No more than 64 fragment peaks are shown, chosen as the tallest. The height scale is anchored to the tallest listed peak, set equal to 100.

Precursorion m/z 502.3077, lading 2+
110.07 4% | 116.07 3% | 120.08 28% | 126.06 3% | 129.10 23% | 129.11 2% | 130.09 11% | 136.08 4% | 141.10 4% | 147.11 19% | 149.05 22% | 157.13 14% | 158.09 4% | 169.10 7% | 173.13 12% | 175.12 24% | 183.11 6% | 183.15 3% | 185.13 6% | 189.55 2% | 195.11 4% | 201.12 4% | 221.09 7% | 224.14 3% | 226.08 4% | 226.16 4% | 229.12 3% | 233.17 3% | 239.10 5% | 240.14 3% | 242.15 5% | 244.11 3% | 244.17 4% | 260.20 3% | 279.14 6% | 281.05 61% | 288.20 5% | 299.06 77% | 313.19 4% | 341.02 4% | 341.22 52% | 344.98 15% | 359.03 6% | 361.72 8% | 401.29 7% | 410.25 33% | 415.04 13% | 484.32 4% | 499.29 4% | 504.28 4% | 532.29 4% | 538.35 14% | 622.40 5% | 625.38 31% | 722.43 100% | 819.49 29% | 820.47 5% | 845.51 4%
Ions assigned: y6 = 722.43; y7²⁺ = 410.25; y5 = 625.38; y7 = 819.49; y1 = 175.12; y4 = 538.35; a2 = 157.13; y6²⁺ = 361.72; y3 = 401.29; b2 = 185.13; y2 = 288.20; PPSHL internal = 532.29; H immonium = 110.07; y5²⁺ = 313.19; y1-NH3 = 158.09
Call: IAPPSHLIR [0.99]
Intensity explained: 38% | Source protein: Tumor protein 63 (TP63, Q9H3D4) | Protein positions: 258-266 | Organism: Homo sapiens | Stretches of unproven order: I1-A2

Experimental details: Sample source (organism): Homo sapiens. Fragmentation technique: HCD.